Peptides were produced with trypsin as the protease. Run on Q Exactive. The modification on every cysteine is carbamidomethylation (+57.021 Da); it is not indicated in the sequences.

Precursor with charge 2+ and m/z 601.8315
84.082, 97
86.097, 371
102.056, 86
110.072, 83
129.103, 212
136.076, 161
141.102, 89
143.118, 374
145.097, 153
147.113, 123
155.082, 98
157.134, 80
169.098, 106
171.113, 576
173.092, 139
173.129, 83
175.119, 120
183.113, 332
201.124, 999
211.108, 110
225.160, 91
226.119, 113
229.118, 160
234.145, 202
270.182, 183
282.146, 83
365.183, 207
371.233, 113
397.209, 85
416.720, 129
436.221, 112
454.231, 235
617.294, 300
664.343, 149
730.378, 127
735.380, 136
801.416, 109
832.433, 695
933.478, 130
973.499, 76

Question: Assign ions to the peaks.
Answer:
| m/z | ion |
|---|---|
| 175.119 | y1 |
| 664.343 | y6 |
| 735.380 | y7 |
| 832.433 | y8 |
| 416.720 | y8(2+) |
| 933.478 | y9 |
| 171.113 | b2 |
| 270.182 | b3 |
| 371.233 | b4 |
| 143.118 | a2 |

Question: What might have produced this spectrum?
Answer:
1. AVVTPASSPFAR, 99%
Probably co-isolated: EVATAIYGYSK (2+, m/z 601.31): y1 147.113, b2 229.118, y2 234.145, y3 397.209, y4 454.231, y5 617.294, y6 730.378, y7 801.416, y9 973.499